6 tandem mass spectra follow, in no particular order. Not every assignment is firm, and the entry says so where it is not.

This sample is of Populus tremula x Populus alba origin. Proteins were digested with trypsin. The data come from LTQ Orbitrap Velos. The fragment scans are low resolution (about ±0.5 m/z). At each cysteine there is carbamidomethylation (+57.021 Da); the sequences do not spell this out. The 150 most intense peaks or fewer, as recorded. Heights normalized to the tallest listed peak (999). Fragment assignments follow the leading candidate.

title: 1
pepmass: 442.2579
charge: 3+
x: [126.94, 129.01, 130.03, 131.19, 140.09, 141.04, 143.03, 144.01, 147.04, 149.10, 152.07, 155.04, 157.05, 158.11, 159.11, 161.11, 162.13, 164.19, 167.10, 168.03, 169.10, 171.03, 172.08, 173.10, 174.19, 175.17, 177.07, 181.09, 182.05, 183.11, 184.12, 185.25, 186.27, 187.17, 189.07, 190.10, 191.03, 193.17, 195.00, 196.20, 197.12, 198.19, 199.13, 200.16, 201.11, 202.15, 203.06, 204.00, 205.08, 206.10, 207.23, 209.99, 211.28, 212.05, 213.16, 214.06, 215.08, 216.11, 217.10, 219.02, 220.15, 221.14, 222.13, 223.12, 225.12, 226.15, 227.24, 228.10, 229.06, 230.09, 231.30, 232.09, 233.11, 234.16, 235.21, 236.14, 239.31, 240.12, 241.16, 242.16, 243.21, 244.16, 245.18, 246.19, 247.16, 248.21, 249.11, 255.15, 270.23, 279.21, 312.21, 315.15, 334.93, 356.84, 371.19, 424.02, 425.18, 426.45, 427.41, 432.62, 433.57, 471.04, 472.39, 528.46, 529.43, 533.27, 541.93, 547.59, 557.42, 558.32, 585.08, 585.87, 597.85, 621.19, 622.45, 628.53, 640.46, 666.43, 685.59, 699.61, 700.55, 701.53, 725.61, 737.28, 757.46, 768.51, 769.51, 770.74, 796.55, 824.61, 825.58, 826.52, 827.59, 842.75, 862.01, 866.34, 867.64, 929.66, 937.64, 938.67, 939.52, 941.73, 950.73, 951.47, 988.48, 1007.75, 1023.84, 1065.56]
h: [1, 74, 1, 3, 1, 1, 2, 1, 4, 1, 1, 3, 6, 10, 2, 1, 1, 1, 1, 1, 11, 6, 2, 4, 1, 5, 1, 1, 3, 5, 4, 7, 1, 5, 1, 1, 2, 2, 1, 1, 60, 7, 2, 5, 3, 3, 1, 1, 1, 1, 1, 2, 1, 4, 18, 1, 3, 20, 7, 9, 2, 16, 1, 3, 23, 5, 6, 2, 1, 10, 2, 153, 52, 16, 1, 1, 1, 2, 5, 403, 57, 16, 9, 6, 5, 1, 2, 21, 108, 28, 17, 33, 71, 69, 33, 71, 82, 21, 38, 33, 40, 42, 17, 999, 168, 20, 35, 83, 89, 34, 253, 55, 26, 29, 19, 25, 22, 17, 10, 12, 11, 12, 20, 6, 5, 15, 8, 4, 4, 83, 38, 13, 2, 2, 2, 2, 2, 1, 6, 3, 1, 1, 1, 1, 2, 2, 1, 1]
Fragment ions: no assignments
Top hit: no reliable match
Precursor neutral mass: 1323.752 Da

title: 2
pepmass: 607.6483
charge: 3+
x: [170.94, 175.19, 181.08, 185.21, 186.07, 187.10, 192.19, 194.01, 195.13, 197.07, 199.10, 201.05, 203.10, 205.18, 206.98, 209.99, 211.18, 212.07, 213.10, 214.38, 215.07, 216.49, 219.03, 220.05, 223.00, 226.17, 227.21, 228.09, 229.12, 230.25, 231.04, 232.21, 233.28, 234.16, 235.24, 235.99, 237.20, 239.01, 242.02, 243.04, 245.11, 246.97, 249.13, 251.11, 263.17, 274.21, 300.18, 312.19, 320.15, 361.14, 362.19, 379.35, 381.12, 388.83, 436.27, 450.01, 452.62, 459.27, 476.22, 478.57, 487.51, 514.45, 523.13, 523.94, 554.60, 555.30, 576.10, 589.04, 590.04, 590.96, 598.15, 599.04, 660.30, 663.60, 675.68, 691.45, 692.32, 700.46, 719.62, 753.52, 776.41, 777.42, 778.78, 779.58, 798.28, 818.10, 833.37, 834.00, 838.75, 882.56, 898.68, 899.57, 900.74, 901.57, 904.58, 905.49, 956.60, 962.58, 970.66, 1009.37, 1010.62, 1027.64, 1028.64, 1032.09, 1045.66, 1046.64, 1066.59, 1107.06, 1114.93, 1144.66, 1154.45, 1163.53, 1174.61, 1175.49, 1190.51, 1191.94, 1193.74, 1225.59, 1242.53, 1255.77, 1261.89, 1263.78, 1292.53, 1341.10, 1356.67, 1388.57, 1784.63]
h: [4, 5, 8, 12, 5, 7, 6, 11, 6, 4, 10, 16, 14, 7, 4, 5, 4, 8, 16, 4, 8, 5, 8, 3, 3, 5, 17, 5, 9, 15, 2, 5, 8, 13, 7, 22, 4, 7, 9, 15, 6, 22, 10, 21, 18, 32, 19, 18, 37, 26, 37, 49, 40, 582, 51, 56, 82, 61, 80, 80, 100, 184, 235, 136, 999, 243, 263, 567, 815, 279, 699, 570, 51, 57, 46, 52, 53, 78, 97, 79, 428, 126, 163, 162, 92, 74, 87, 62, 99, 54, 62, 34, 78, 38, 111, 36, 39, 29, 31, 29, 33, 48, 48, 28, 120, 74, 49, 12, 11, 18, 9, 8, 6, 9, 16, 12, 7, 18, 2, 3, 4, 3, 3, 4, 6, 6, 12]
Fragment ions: 388.83 [y7++]; 776.41 [y7]; 555.30 [y10++]; 523.13 [b10++]; 514.45 [b10-H2O++]; 777.42 [y7 13C]; 1045.66 [b10]; 719.62 [y13++]; 1046.64 [b10 13C]; 1027.64 [b10-H2O]; 962.58 [y9]
Top hit: [Acetyl]-AGGRSIKM[Oxidation]GEINVTSSR
Est. probability: 0.50
Close rivals: none
Precursor neutral mass: 1819.923 Da

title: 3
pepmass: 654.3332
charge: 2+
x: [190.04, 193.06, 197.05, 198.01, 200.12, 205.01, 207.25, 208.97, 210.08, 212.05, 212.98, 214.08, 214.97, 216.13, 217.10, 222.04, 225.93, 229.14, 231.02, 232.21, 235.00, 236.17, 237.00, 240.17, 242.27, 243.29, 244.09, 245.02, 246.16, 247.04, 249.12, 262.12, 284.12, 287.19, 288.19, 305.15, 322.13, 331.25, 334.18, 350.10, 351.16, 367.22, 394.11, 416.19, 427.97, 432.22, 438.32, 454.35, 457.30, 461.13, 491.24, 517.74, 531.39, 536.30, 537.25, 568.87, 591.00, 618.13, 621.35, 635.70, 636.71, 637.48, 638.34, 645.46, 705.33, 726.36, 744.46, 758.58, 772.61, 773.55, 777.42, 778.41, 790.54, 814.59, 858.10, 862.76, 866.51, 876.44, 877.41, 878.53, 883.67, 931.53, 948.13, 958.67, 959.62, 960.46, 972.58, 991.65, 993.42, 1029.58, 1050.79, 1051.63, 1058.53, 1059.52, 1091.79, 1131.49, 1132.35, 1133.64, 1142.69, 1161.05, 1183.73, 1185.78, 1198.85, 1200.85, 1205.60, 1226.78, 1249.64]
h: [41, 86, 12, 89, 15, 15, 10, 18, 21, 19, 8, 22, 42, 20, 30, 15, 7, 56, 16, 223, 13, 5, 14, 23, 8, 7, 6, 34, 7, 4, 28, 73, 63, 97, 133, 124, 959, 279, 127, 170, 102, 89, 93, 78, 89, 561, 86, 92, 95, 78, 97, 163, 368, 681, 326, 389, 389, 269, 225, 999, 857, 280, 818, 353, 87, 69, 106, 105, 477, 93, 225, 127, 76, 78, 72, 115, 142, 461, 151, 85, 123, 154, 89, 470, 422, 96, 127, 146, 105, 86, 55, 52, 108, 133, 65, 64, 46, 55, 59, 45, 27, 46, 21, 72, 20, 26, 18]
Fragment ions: no assignments
Top hit: none found
Precursor neutral mass: 1306.652 Da

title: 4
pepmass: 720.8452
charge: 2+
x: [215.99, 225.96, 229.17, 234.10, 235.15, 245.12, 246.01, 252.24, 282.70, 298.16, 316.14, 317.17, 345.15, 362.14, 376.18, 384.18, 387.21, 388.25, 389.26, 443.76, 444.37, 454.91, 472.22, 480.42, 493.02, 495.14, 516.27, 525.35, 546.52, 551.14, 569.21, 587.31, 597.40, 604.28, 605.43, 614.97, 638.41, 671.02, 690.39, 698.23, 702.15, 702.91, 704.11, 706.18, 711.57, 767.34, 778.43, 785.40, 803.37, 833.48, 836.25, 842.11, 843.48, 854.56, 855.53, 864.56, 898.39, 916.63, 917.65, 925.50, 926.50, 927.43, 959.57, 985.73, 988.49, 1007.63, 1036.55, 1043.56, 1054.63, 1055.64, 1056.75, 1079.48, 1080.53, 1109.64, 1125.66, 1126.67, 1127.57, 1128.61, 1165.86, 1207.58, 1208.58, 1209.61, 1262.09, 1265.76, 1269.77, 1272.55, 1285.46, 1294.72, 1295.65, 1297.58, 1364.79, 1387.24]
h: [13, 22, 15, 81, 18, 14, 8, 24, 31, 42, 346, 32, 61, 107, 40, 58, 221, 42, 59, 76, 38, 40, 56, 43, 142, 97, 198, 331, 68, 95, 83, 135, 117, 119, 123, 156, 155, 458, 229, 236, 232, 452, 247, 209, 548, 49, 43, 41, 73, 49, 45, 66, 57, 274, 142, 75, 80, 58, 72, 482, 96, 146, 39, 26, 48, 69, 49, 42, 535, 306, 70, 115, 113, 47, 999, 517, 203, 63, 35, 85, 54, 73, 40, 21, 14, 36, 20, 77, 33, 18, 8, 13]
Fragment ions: no assignments
Top hit: not identified
Precursor neutral mass: 1439.676 Da

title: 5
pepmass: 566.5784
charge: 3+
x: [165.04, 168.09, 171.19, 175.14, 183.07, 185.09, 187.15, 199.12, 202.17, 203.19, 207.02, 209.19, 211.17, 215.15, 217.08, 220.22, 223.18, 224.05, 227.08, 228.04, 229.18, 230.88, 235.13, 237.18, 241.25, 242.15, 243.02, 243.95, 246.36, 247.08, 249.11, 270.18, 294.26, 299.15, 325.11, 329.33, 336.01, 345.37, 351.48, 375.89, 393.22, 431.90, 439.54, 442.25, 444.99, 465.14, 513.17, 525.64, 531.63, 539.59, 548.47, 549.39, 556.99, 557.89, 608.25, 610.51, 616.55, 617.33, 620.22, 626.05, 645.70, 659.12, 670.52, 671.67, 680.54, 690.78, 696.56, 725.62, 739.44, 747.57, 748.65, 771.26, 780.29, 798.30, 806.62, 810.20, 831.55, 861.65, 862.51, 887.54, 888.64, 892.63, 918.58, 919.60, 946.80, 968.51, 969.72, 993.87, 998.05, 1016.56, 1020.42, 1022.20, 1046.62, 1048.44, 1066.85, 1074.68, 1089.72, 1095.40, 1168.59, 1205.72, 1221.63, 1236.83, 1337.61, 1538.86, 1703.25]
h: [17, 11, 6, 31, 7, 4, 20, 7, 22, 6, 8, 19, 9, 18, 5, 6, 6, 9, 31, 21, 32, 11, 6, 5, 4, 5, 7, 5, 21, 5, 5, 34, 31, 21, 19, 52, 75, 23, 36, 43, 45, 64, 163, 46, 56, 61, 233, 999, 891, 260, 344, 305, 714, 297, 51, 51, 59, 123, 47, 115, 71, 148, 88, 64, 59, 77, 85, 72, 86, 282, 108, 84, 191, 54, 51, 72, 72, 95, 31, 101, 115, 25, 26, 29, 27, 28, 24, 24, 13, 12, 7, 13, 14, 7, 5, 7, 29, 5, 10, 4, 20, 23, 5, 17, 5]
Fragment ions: no assignments
Top hit: unidentified
Precursor neutral mass: 1696.713 Da

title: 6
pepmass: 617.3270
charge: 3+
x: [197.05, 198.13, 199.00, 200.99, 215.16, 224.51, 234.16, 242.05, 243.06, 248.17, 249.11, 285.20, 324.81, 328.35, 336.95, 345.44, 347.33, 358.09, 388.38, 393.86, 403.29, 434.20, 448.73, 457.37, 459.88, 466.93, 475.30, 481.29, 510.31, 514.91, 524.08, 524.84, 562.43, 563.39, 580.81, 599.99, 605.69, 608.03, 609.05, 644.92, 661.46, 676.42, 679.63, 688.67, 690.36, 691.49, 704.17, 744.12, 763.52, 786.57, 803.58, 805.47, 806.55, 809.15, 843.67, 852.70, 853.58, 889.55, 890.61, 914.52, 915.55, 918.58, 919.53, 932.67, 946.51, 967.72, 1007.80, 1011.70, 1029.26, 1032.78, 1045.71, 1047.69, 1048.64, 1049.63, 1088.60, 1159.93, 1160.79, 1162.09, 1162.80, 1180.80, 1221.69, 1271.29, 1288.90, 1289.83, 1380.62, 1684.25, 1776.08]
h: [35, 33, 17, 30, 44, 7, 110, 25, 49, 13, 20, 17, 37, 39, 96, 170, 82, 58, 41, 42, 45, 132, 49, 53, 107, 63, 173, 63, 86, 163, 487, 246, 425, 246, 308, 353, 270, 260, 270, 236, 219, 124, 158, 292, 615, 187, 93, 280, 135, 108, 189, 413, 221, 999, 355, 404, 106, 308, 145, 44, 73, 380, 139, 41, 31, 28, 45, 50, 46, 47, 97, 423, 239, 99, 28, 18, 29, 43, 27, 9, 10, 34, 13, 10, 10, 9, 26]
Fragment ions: 690.36 [b5]; 524.08 [y9++]; 1047.69 [y9]; 852.70 [b14++]; 918.58 [y8]; 580.81 [y10++]; 1048.64 [y9 13C]; 661.46 [y6]; 803.58 [b6]; 691.49 [b5 13C]; 919.53 [y8 13C]; 786.57 [b6-NH3]; 459.88 [y8++]; 336.95 [b5-H2O++]; 915.55 [b7-NH3]; 466.93 [b7++]; 914.52 [b7-H2O]; 932.67 [b7]; 1160.79 [y10]
Top hit: YRIKELEEQNSALEK
Est. probability: 0.85
Close rivals: none
Mods: none
Precursor neutral mass: 1848.959 Da